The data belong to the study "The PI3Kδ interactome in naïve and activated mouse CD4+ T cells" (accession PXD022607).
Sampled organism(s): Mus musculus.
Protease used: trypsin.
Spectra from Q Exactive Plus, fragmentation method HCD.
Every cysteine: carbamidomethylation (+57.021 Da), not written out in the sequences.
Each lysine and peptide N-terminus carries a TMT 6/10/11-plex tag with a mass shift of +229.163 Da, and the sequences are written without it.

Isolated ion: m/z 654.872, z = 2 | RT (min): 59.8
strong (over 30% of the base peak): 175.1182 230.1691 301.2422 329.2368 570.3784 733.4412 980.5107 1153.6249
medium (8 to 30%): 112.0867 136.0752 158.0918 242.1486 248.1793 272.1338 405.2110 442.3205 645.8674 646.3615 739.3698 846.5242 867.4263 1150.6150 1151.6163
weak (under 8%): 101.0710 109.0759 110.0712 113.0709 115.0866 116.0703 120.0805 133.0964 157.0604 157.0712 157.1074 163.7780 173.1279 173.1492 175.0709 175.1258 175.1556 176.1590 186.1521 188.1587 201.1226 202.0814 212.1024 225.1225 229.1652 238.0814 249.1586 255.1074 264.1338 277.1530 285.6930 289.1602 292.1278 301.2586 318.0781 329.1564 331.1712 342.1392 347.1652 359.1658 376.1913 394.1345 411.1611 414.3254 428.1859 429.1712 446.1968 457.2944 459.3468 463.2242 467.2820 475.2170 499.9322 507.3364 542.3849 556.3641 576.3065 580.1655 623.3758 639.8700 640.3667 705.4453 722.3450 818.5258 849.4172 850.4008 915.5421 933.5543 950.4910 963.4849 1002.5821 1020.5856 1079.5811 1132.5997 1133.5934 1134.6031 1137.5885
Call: VIQYLSSNR
P(correct): 99%
Mods: only the fixed ones
Monoisotopic mass: 1307.7400 Da
Bond coverage: 8 of 8
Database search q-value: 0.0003
Protein match: Nuclear valosin-containing protein-like (Nvl, Q9DBY8)
Species: Mus musculus
Observed mass: 1307.729 Da
Stretches of unproven order: none
Fragment annotation: y1 (175.1182); y2 (289.1602); y3 (376.1913); y4 (463.2242); y5 (576.3065); y6 (739.3698); y7 (867.4263); y8 (980.5107); b1 (329.2368); b2 (442.3205); b3 (570.3784); b4 (733.4412); b5 (846.5242); b6 (933.5543); b7 (1020.5856); y1-H2O (157.1074); y1-NH3 (158.0918); y2-NH3 (272.1338); y3-NH3 (359.1658); y4-NH3 (446.1968); y6-NH3 (722.3450); y7-H2O (849.4172); y7-NH3 (850.4008); y8-NH3 (963.4849); b6-H2O (915.5421); b7-H2O (1002.5821); a1 (301.2422); a2 (414.3254); a3 (542.3849); a4 (705.4453); a5 (818.5258); precursor-H2O++ (645.8674); precursor-NH3++ (646.3615); internal-SS-H2O (157.0604); internal-LS-CO (173.1279); internal-SS (175.0709); internal-LS (201.1226); internal-SN (202.0814); internal-IQ (242.1486); internal-YL-CO (249.1586); internal-QY-CO (264.1338); internal-YL (277.1530); internal-QY (292.1278); internal-IQY (405.2110); imm Q (101.0710); imm R-NH3 (112.0867); imm Y (136.0752); tag ion (230.1691)